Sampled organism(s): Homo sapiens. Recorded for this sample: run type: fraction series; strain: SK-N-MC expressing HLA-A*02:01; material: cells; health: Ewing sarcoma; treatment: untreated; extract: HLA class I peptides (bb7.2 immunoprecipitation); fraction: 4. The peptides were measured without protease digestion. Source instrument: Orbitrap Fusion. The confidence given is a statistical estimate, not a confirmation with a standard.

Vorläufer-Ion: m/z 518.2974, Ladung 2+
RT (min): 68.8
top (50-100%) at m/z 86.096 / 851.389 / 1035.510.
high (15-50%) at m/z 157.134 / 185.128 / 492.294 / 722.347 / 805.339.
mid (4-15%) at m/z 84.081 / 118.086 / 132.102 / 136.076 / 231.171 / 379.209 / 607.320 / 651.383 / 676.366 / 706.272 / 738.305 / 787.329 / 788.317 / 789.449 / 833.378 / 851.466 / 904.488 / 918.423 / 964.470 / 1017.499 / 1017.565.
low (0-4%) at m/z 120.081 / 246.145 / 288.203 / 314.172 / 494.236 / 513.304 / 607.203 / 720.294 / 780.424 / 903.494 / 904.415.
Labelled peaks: 132.102 is y1 | 651.383 is y5 | 780.424 is y6 | 851.466 is y7 | 185.128 is b2 | 904.488 is b8 | 157.134 is a2 | 86.096 is imm(L/I) | 136.076 is imm(Y)
Match: ALAEYSRLL
Confidence: 98%
Formula: C47H78N12O14; Calculated mass: 1034.5760 Da; Backbone bonds with an ion: 4 of 8; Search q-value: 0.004; Source protein: Nonsense-mediated mRNA decay factor SMG9 (SMG9, Q9H0W8); Residues: 511-519; Observed mass: 1034.580 Da
Likely interfering peptide: ALEDDGFRL [z=2] - 288.203 is y2 | 314.172 is b3 | 492.294 is y4 | 607.320 is y5 | 722.347 is y6 | 851.389 is y7 | 904.415 is b8 | 964.470 is y8